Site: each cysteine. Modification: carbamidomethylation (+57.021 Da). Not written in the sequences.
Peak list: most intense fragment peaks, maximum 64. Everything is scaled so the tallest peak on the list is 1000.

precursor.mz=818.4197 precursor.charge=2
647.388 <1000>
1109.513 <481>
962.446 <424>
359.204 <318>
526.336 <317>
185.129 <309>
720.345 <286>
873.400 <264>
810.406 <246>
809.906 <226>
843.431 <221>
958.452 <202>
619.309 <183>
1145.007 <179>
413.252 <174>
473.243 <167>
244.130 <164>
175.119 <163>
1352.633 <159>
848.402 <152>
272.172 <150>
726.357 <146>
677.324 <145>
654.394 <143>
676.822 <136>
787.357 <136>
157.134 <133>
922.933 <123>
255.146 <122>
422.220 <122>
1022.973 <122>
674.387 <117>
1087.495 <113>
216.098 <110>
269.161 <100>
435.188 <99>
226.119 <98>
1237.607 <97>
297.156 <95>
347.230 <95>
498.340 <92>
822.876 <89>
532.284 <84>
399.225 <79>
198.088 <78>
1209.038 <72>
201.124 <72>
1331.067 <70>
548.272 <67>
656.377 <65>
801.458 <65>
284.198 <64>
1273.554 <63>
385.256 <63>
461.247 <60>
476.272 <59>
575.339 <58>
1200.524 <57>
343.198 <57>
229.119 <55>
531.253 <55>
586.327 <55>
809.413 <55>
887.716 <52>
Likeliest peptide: ALVDKFNQGMANTAR
ID confidence: very strong
Mods: none
Error: +3.0 ppm
Cleavages seen: 10 of 14
Precursor neutral mass: 1634.825 Da
Order taken from the database: A1-L2, G9-M10, N12-A14
Fragment assignments: 175.119 = y1; 461.247 = y4; 532.284 = y5; 720.345 = y7; 848.402 = y8; 962.446 = y9; 1109.513 = y10; 1237.607 = y11; 619.309 = y11(2+); 1352.633 = y12; 676.822 = y12(2+); 726.357 = y13(2+); 185.129 = b2; 284.198 = b3; 399.225 = b4; 674.387 = b6; 656.377 = b6-H2O; 157.134 = a2; 809.413 = prec-H2O(2+); 809.906 = prec-NH3(2+); 343.198 = internal VDK; 677.324 = y12(2+) M+1; 810.406 = prec-NH3(2+) M+1
Likely interfering peptide: GGTVADLDEQDEEAVTAGGKEDEDPSKGDPSR/4 at m/z 819.37, with 216.098 = b3; 359.204 = y3; 531.253 = y5; 843.431 = y8; 958.452 = y9; 1087.495 = y10

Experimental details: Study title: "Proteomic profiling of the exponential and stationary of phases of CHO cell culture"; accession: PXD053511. The material is from Cricetulus griseus. Cells treated briefly with cycloheximide, pelleted, RIPA lysis with sonication, semi-automated SP3 tryptic digestion; nano-LC C18 (50 cm PepMap) 140 min gradient, Orbitrap Eclipse positive-mode DDA with HCD, Orbitrap MS2. The sample: strain: CHO-K1GS (non-antibody producing); material: cell pellet; medium: CD FortiCHO with 4 mM L-glutamine; treatment: cycloheximide before harvest; dose: 100 µg/ml for 5 min; time: 96 h (exponential phase). For digestion, trypsin was used. Acquisition: HCD on Orbitrap Eclipse.